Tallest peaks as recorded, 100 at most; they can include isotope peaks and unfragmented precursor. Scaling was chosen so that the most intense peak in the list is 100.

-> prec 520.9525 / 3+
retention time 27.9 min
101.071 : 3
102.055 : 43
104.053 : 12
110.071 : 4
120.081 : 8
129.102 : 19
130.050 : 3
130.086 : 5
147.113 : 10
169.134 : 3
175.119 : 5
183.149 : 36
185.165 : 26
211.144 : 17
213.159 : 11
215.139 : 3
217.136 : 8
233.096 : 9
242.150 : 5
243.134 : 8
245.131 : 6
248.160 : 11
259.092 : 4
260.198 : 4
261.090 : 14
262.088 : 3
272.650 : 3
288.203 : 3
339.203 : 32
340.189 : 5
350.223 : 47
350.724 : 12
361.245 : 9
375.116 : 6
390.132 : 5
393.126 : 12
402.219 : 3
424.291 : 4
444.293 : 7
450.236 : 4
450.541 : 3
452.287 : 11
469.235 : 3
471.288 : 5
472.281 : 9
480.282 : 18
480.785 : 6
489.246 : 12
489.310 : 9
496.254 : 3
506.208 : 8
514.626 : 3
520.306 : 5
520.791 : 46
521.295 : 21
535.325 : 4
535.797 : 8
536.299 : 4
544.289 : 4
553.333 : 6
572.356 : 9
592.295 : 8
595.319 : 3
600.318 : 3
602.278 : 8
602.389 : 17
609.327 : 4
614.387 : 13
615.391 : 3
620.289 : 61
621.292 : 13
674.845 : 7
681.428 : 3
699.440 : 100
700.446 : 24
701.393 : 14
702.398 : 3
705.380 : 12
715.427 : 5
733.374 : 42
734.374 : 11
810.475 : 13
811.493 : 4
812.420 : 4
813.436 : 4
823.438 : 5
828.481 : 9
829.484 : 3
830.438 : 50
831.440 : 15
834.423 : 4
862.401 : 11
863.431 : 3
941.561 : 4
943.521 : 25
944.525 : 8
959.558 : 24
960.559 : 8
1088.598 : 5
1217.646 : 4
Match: VLMEEPFTPKELK
Confidence: confident, 99%
Mods: none; Monoisotopic mass: 1559.8269 Da; Intensity explained: 22%; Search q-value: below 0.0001; Taxon: Akkermansia muciniphila; Observed mass: 1559.836 Da; Residues the ladder does not order: V1-L2, P6-F7, P9-E11
Fragment annotation:
102.055 → imm E
104.053 → imm M
120.081 → imm F
129.102 → y1-H2O
130.086 → y1-NH3
147.113 → y1
185.165 → a2
213.159 → b2
260.198 → y2
480.282 → y8^2
480.785 → y8^2 M+1
535.797 → y9-H2O^2
536.299 → y9-H2O^2 M+1
600.318 → y10-H2O^2
602.278 → b5
609.327 → y10^2
614.387 → y5
615.391 → y5 M+1
674.845 → y11^2
715.427 → y6
959.558 → y8
960.559 → y8 M+1
1088.598 → y9
1217.646 → y10

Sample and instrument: Species sampled: Akkermansia muciniphila ATCC BAA-835. Recorded for this sample: strain: MucT (ATCC BAA-835); material: cells; medium: basal medium; treatment: vehicle control; time: 12 h. Digestion enzyme: trypsin. Instrument and fragmentation method: Orbitrap Exploris 480, HCD.